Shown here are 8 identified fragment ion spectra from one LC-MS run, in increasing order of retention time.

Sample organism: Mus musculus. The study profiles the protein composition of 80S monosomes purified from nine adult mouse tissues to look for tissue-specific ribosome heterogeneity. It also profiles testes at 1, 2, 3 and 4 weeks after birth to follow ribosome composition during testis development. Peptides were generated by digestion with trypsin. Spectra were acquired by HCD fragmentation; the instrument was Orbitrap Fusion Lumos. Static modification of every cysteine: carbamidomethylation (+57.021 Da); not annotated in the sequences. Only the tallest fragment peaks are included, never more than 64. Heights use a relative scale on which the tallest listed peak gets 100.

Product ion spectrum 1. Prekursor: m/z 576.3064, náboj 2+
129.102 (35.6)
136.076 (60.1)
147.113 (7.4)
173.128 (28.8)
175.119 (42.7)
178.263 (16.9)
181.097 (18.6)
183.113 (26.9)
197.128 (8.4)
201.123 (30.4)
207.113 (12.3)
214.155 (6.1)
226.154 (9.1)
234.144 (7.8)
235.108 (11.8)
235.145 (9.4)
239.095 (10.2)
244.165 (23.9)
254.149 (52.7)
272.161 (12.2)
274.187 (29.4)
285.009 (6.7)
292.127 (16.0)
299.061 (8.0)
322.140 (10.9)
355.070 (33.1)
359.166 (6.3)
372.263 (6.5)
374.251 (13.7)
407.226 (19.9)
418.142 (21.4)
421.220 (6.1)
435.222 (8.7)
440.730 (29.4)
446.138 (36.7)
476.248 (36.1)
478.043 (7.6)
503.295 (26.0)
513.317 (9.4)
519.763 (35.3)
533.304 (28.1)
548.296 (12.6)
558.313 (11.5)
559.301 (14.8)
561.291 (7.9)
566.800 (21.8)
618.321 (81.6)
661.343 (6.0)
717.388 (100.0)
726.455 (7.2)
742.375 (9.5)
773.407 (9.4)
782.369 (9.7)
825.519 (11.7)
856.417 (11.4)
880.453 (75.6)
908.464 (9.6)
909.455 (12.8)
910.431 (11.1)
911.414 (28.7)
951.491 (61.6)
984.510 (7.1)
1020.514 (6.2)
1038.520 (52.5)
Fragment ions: 175.119: y1, 374.251: y3, 503.295: y4, 618.321: y5, 717.388: y6, 880.453: y7, 440.730: y7++, 951.491: y8, 476.248: y8++, 1038.520: y9, 519.763: y9++, 201.123: b2, 272.161: b3, 435.222: b4, 1020.514: y9-H2O, 183.113: b2-H2O, 254.149: b3-H2O, 173.128: a2, 244.165: a3, 407.226: a4, 207.113: internal AY-CO, 235.108: internal AY, 322.140: internal SAY, 136.076: imm Y
Interpretation: LSAYVDEAKR
Confidence in the match: very strong, 99%
Next best: none close
Theoretical neutral mass: 1150.5982 Da; Share of listed intensity explained: 61%; Order not shown by the fragments: A8-K9

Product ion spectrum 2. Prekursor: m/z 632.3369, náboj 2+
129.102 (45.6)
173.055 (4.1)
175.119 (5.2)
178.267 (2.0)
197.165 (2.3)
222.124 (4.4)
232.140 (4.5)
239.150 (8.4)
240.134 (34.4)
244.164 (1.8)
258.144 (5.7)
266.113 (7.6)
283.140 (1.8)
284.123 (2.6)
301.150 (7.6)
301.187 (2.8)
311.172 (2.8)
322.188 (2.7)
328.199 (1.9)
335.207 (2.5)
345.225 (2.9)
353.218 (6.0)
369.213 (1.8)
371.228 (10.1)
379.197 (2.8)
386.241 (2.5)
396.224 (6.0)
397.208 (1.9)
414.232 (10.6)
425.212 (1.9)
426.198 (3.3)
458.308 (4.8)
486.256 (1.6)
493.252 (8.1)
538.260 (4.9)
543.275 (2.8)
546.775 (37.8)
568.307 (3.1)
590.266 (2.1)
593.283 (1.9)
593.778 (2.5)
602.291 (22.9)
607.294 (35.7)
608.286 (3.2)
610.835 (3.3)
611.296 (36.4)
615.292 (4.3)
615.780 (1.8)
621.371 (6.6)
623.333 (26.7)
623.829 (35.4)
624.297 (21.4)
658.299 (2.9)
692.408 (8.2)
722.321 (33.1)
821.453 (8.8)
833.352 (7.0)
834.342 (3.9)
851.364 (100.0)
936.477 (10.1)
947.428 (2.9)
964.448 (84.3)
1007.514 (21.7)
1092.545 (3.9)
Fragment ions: 175.119: y1, 232.140: y2, 345.225: y3, 458.308: y4, 621.371: y5, 692.408: y6, 821.453: y7, 936.477: y8, 1007.514: y9, 568.307: y10++, 328.199: b3, 239.150: b2-H2O, 240.134: b2-NH3, 311.172: b3-NH3, 425.212: b4-H2O, 426.198: b4-NH3, 623.333: precursor-H2O++, 623.829: precursor-NH3++
Interpretation: QKADEAYLIGR
Confidence in the match: very strong, 99%
Next best: none close
Theoretical neutral mass: 1262.6619 Da; Share of listed intensity explained: 25%; Order not shown by the fragments: none

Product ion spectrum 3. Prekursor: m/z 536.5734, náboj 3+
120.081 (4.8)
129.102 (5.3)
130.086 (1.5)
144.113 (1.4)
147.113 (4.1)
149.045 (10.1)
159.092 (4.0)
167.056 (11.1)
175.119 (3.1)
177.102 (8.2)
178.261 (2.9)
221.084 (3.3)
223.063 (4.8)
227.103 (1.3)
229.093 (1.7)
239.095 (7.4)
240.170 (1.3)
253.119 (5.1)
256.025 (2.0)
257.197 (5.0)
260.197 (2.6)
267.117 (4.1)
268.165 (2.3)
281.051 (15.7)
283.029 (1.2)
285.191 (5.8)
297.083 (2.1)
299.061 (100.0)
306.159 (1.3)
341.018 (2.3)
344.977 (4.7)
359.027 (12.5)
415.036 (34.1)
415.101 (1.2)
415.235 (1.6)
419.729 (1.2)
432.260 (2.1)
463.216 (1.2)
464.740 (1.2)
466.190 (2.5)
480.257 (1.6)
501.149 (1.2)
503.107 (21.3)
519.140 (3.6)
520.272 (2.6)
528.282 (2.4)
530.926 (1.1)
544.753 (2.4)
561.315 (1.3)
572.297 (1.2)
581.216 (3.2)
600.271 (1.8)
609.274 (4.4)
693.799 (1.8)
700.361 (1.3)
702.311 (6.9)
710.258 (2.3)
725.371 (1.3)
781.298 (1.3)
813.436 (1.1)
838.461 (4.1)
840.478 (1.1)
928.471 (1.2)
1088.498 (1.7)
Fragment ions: 147.113: y1, 572.297: y4, 700.361: y5, 813.436: y6, 928.471: y7, 464.740: y7++, 1088.498: y8, 544.753: y8++, 609.274: y9++, 702.311: y10++, 129.102: y1-H2O, 130.086: y1-NH3, 257.197: y2-H2O, 600.271: y9-H2O++, 693.799: y10-NH3++, 177.102: a2, 120.081: imm F, 159.092: imm W
Interpretation: GFWECDIQCHKK
Confidence in the match: strong, 90%
Next best: none close
Theoretical neutral mass: 1606.7021 Da; Share of listed intensity explained: 16%; Order not shown by the fragments: G1-F2, C9-K11

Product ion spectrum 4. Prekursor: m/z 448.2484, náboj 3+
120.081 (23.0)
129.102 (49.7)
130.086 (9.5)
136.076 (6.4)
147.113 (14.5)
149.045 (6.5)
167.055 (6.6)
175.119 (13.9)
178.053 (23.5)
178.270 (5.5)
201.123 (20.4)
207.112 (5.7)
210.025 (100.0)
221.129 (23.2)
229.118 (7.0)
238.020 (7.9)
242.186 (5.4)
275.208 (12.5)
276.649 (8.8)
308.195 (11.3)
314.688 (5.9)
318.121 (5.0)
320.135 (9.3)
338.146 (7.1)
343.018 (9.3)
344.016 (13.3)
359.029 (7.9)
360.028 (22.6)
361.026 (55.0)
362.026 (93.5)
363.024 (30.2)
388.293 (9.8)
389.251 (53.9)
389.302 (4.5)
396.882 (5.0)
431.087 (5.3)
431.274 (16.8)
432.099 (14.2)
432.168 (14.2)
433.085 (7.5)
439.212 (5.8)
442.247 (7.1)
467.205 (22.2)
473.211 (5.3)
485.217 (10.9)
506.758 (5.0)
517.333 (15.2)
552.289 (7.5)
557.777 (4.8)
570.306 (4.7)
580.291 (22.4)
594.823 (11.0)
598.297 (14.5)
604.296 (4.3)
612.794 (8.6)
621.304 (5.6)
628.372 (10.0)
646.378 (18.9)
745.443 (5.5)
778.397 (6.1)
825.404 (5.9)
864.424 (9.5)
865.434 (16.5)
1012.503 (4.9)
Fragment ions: 147.113: y1, 275.208: y2, 388.293: y3, 517.333: y4, 646.378: y5, 745.443: y6, 338.146: b3, 485.217: b4, 598.297: b5, 129.102: y1-H2O, 130.086: y1-NH3, 628.372: y5-H2O, 314.688: y5-H2O++, 320.135: b3-H2O, 467.205: b4-H2O, 580.291: b5-H2O, 570.306: a5, 442.247: precursor-H2O+++, 120.081: imm F
Interpretation: EAHFLVEELKK
Confidence in the match: very strong, 99%
Next best: none close
Theoretical neutral mass: 1341.7293 Da; Share of listed intensity explained: 28%; Order not shown by the fragments: E1-H3

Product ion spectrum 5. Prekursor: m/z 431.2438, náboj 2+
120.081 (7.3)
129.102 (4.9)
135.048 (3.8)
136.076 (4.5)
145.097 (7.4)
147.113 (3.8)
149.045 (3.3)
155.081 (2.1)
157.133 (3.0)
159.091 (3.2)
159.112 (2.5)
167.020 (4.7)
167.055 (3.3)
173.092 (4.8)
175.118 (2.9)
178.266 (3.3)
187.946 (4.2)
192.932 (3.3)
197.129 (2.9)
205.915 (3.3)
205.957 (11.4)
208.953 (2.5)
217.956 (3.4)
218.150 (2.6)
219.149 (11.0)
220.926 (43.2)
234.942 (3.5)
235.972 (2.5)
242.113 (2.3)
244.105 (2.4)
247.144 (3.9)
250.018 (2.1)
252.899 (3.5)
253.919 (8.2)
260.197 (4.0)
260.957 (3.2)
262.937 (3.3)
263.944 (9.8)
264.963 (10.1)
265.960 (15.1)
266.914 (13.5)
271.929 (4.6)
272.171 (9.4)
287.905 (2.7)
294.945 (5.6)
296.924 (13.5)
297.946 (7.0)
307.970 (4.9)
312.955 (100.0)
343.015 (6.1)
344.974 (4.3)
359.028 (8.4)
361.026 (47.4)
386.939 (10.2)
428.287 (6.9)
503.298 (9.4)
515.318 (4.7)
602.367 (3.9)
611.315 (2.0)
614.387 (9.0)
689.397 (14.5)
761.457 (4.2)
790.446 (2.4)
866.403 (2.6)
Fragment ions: 147.113: y1, 260.197: y2, 503.298: y4, 602.367: y5, 689.397: y6, 790.446: y7, 173.092: b2, 129.102: y1-H2O, 155.081: b2-H2O, 242.113: b3-H2O, 145.097: a2, 159.091: imm W
Interpretation: ATSVGWLK
Confidence in the match: strong, 90%
Next best: none close
Theoretical neutral mass: 860.4756 Da; Share of listed intensity explained: 12%; Order not shown by the fragments: G5-W6
Likely interfering peptide: VFVSPLAK/2 at m/z 430.77, with 218.150: y2, 247.144: b2, 428.287: y4, 515.318: y5, 614.387: y6, 761.457: y7

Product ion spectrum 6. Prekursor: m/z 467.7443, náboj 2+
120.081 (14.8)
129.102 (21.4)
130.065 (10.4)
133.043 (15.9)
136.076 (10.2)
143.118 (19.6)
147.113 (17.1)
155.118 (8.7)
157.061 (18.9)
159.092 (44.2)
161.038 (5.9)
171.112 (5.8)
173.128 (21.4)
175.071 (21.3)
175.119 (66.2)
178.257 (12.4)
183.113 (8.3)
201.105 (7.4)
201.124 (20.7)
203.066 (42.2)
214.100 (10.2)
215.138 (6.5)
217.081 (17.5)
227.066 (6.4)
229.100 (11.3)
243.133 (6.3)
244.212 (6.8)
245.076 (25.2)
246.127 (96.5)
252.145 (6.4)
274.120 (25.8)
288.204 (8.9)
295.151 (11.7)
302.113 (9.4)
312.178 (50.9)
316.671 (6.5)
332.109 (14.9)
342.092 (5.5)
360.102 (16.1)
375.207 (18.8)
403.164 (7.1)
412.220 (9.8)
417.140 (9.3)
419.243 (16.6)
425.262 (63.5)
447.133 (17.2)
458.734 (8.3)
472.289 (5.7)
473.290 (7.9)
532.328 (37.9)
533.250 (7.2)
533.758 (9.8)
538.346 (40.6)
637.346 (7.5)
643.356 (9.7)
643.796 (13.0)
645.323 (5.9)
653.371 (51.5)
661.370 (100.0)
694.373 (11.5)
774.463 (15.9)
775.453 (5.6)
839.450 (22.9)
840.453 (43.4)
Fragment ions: 175.119: y1, 288.204: y2, 419.243: y3, 532.328: y4, 661.370: y5, 274.120: b2, 403.164: b3, 643.356: y5-H2O, 133.043: a1, 246.127: a2
Interpretation: CLELMLR
Confidence in the match: very strong, 99%
Next best: none close
Theoretical neutral mass: 933.4776 Da; Share of listed intensity explained: 30%; Order not shown by the fragments: C1-L2
Likely interfering peptide: ISDEDWDIIHR/3 at m/z 466.89, with 201.124: b2, 312.178: y2, 425.262: y3, 538.346: y4, 653.371: y5, 839.450: y6

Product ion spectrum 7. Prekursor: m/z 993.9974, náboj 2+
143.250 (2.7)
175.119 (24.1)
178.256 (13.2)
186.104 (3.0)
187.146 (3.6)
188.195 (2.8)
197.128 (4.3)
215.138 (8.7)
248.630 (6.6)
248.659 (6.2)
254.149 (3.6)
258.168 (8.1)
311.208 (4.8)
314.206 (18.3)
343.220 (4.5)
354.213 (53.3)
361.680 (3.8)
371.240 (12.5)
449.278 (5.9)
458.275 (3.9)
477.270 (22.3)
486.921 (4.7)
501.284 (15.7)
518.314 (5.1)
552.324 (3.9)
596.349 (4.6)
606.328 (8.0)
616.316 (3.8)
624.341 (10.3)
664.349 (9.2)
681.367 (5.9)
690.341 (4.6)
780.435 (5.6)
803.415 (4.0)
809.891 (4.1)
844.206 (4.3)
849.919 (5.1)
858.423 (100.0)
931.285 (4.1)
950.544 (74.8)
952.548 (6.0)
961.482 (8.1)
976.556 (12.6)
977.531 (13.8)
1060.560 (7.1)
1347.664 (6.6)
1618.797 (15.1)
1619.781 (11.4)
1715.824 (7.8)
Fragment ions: 175.119: y1, 690.341: y5, 803.415: y6, 961.482: y8, 1060.560: y9, 1347.664: y12, 1618.797: y15, 809.891: y15++, 1715.824: y16, 858.423: y16++, 849.919: y16-NH3++, 254.149: b3-H2O
Interpretation: ASLPPSSSAEVSAIQCNIR
Confidence in the match: strong, 90%
Next best: none close
Theoretical neutral mass: 1985.9840 Da; Share of listed intensity explained: 33%; Order not shown by the fragments: A1-L3, P5-S7, S8-E10, S12-A13, Q15-I18

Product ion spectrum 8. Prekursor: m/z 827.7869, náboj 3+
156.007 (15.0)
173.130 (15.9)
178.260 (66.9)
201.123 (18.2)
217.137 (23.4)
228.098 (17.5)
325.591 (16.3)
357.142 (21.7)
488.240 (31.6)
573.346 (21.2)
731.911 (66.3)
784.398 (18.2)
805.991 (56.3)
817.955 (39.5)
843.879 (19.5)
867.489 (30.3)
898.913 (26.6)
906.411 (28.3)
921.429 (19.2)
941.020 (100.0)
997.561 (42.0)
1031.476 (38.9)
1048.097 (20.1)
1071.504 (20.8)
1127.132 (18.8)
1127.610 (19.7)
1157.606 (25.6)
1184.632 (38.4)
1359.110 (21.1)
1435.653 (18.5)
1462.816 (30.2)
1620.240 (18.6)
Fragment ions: 573.346: y5, 1462.816: y14, 731.911: y14++, 817.955: y16++, 867.489: y17++, 941.020: y18++, 997.561: y19++, 1048.097: y20++, 1184.632: y23++, 201.123: b2, 488.240: b5, 173.130: a2
Interpretation: ISGETIFVTAPHEATAGIIGVNRK
Confidence in the match: strong, 90%
Next best: none close
Theoretical neutral mass: 2480.3387 Da; Share of listed intensity explained: 47%; Order not shown by the fragments: G3-E4, T9-A10, P11-I19, G20-K24